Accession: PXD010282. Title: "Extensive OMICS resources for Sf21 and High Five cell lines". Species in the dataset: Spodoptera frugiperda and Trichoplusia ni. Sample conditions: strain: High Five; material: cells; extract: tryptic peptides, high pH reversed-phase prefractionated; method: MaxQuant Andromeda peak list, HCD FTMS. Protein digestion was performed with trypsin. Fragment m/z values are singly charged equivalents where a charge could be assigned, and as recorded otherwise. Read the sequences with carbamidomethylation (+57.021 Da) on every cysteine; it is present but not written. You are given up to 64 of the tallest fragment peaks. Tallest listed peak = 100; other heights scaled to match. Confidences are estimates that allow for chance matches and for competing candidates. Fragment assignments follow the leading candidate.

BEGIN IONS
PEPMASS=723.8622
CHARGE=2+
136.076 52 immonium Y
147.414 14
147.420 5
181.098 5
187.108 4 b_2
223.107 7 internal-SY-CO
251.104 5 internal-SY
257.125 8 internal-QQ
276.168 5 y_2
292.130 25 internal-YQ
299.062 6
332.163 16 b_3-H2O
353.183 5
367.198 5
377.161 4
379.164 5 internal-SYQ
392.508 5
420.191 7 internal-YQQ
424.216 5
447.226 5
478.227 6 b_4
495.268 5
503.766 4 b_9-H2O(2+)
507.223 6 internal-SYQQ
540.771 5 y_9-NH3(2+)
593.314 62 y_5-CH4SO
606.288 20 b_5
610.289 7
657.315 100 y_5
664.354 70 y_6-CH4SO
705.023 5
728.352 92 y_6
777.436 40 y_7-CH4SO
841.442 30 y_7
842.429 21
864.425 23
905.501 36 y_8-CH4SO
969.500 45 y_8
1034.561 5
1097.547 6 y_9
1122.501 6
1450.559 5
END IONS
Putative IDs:
1. VSYQQIAPHM(+15.99)TR, very strong, 99%
Mass error: +0.9 ppm
Matched intensity: 83%
Bond coverage: 7 of 11
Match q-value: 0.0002
Residues the ladder does not order: V1-S2, P8-M10, T11-R12